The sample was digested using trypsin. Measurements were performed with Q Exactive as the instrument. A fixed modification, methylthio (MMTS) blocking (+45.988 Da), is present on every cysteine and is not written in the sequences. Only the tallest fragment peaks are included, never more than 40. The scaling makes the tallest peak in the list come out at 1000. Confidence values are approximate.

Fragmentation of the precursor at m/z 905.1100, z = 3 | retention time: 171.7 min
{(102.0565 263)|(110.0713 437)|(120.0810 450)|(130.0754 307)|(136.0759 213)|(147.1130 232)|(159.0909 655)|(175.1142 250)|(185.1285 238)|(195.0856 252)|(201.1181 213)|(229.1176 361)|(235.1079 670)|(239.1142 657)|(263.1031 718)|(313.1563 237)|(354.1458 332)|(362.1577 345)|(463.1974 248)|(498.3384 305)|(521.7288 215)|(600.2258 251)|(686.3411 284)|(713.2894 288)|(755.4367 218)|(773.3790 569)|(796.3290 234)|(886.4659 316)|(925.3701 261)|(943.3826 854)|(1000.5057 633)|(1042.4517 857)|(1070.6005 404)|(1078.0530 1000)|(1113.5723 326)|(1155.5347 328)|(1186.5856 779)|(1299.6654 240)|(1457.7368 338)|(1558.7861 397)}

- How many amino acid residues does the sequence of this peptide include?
  The peptide has 24 residues.

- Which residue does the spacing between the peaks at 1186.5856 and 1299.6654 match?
  The separation is 113.0798, consistent with leucine or isoleucine (L/I) at residue mass 113.0841.

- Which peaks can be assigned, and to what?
  immonium E = 102.06; immonium H = 110.07; y1 = 147.11; immonium W = 159.09; DL internal = 229.12; b2 = 239.11; b9(2+) = 521.73; y6 = 686.34; b6 = 713.29; y7 = 773.38; b7-H2O = 796.33; y8 = 886.47; b8-H2O = 925.37; b8 = 943.38; y9 = 1000.51; b9 = 1042.45; b10 = 1155.53; y10 = 1186.59; y11 = 1299.67; y13 = 1457.74; y14 = 1558.79

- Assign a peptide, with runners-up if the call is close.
  THDMDLTEVITGTLWNLSSHDSIK, probability 0.99

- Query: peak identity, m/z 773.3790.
  m/z 773.3790: y7, the last 7 residues (SSHDSIK), charge 1+.